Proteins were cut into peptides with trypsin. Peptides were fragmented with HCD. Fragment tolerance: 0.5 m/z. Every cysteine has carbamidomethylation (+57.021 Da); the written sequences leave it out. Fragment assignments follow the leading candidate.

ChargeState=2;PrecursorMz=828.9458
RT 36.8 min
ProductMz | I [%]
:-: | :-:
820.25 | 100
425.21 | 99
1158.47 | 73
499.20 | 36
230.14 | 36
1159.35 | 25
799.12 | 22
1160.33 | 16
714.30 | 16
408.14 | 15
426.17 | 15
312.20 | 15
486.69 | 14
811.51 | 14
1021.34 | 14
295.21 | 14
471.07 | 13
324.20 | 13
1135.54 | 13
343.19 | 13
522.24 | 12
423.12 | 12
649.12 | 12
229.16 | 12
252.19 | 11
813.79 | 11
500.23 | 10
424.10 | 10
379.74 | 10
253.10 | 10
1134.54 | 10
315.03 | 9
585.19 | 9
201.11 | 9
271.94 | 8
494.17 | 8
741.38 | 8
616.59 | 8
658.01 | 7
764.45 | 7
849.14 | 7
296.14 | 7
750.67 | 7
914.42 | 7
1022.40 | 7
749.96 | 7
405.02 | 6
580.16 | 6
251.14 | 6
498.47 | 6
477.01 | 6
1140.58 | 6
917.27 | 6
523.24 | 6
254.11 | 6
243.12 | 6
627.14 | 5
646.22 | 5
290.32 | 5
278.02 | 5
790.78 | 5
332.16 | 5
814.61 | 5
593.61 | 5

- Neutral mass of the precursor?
  The expression (m/z − 1.00728) × 2 evaluates to 1655.877 Da.

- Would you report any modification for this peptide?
  No, none to report.

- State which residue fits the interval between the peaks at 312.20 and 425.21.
  The observed gap, 113.01, agrees with the residue mass of leucine or isoleucine (L/I), 113.08.

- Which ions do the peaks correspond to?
  312.20 is y2 +HR, 425.21 is y3 +L, 627.14 is y5 +SD, 914.42 is y8 +SSL, 1158.47 is y10 +PF, 658.01 is y11++ +R, 714.30 is y12++ +L, 749.96 is y13++ +A, 230.14 is b3 +SAA, 343.19 is b4 +L, 499.20 is b5 +R, 917.27 is b9, 295.21 is y2-NH3, 408.14 is y3-NH3, 1140.58 is y10-H2O, 315.03 is a4, 522.24 is y4-H2O or y9-H2O++, 820.25 is prec-H2O++, 426.17 is y3 isotope, 500.23 is b5 isotope, 1159.35 is y10 isotope

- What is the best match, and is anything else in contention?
  SAALRPFSSLSDLHR
Reliability: 0.99

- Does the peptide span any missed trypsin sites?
  No missed cleavages.